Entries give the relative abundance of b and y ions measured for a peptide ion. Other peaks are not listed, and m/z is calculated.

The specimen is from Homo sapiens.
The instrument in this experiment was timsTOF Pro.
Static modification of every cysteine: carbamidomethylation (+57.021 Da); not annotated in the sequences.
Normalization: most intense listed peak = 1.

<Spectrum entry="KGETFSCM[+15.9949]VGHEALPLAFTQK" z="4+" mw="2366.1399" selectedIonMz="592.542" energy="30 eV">
<peaks>
  <Peak mass="354.2080" intensity="0.10" annotation="y6^2+"/>
  <Peak mass="376.2191" intensity="0.29" annotation="y3"/>
  <Peak mass="523.2875" intensity="0.37" annotation="y4"/>
  <Peak mass="594.3246" intensity="1.00" annotation="y5"/>
  <Peak mass="625.7682" intensity="0.41" annotation="b11^2+"/>
  <Peak mass="650.3144" intensity="0.46" annotation="b6"/>
  <Peak mass="690.2896" intensity="0.52" annotation="b12^2+"/>
  <Peak mass="707.4086" intensity="0.26" annotation="y6"/>
  <Peak mass="725.8081" intensity="0.35" annotation="b13^2+"/>
  <Peak mass="782.3502" intensity="0.64" annotation="b14^2+"/>
  <Peak mass="804.4614" intensity="0.30" annotation="y7"/>
  <Peak mass="957.3805" intensity="0.40" annotation="b8"/>
  <Peak mass="1113.4703" intensity="0.23" annotation="b10"/>
</peaks>
</Spectrum>

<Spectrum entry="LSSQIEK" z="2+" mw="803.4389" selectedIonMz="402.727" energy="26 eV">
<peaks>
  <Peak mass="276.1554" intensity="0.48" annotation="y2"/>
  <Peak mass="389.2395" intensity="0.24" annotation="y3"/>
  <Peak mass="416.2140" intensity="0.53" annotation="b4"/>
  <Peak mass="517.2980" intensity="0.27" annotation="y4"/>
  <Peak mass="604.3301" intensity="0.47" annotation="y5"/>
  <Peak mass="691.3621" intensity="1.00" annotation="y6"/>
</peaks>
</Spectrum>

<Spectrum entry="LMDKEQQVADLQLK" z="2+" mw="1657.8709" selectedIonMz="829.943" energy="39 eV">
<peaks>
  <Peak mass="260.1969" intensity="0.67" annotation="y2"/>
  <Peak mass="388.2554" intensity="0.53" annotation="y3"/>
  <Peak mass="501.3395" intensity="0.60" annotation="y4"/>
  <Peak mass="617.2963" intensity="0.71" annotation="b5"/>
  <Peak mass="687.4036" intensity="0.40" annotation="y6"/>
  <Peak mass="745.3549" intensity="0.44" annotation="b6"/>
  <Peak mass="786.4720" intensity="0.65" annotation="y7"/>
  <Peak mass="873.4135" intensity="0.34" annotation="b7"/>
  <Peak mass="972.4819" intensity="0.55" annotation="b8"/>
  <Peak mass="1042.5891" intensity="0.26" annotation="y9"/>
  <Peak mass="1158.5459" intensity="1.00" annotation="b10"/>
</peaks>
</Spectrum>